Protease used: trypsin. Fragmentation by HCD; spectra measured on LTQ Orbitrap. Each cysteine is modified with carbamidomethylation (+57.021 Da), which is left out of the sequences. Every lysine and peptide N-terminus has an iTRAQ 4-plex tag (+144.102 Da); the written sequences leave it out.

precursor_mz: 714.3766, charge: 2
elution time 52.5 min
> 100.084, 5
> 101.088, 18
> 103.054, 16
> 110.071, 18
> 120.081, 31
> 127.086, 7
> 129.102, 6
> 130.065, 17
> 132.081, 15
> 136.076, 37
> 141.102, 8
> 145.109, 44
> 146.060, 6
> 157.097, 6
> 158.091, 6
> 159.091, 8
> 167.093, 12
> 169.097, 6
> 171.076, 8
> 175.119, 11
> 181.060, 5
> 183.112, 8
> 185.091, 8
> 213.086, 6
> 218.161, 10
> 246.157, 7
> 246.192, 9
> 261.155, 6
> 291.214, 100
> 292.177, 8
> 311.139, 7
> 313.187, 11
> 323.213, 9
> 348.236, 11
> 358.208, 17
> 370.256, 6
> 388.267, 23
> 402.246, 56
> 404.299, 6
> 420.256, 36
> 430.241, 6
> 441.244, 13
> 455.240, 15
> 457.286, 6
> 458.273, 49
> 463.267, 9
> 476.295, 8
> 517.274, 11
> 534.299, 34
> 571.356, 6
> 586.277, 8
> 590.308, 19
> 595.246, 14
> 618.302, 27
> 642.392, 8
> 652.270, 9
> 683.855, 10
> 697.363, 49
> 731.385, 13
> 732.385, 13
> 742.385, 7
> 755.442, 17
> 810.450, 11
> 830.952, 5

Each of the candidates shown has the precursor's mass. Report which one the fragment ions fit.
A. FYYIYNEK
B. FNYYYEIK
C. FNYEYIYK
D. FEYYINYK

Select A (FYYIYNEK). Count of matched b and y ions: 9 for A, 4 for B, 3 for C and 2 for D.

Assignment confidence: 99%
Assigned peaks: [(291.214, "y1"), (402.246, "y2-H2O"), (697.363, "y4"), (145.109, "intact tag"), (136.076, "imm(Y)"), (420.256, "y2"), (534.299, "y3"), (120.081, "imm(F)"), (618.302, "b3"), (590.308, "a3"), (455.240, "b2"), (731.385, "b4"), (810.450, "y5"), (517.274, "y3-NH3"), (292.177, "b1")]